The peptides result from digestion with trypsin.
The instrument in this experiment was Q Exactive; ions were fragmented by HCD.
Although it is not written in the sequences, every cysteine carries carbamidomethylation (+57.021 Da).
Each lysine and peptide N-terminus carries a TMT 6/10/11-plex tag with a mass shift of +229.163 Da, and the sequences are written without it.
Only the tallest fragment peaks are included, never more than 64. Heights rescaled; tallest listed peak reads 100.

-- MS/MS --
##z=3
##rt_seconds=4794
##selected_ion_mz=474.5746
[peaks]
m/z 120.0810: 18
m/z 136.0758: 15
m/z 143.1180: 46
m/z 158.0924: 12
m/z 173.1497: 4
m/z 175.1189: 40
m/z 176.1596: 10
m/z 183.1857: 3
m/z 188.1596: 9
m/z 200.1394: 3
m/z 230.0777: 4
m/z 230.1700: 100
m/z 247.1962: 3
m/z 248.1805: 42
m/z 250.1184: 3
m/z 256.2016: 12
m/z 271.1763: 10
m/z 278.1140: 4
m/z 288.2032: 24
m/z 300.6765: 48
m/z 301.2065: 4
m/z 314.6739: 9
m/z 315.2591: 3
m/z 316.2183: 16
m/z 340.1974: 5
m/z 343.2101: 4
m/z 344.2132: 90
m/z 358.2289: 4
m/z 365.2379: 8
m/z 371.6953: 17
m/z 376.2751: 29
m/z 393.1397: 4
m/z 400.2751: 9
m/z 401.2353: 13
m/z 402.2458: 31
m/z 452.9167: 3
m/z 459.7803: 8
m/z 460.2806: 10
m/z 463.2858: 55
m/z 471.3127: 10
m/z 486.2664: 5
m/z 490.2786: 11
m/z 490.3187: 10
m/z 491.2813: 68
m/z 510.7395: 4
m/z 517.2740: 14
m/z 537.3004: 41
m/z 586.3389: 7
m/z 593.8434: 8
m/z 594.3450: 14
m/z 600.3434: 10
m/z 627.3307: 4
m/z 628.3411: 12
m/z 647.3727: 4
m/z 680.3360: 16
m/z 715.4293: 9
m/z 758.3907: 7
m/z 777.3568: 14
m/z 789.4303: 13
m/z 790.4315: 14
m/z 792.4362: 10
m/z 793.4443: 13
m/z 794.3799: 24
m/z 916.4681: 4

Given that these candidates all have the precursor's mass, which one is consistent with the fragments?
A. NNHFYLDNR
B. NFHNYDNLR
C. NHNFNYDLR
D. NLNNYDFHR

Answer: B

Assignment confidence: very strong, 99%
Fragment matches:
- 175.1189: y1
- 288.2032: y2
- 402.2458: y3
- 517.2740: y4
- 680.3360: y5
- 794.3799: y6
- 344.2132: b1
- 491.2813: b2
- 628.3411: b3
- 314.6739: b3 2+
- 371.6953: b4 2+
- 510.7395: b6 2+
- 158.0924: y1-NH3
- 271.1763: y2-NH3
- 777.3568: y6-NH3
- 316.2183: a1
- 463.2858: a2
- 600.3434: a3
- 230.0777: int DN
- 250.1184: int NY-CO
- 278.1140: int NY
- 393.1397: int NYD
- 120.0810: immonium F
- 136.0758: immonium Y
- 230.1700: intact tag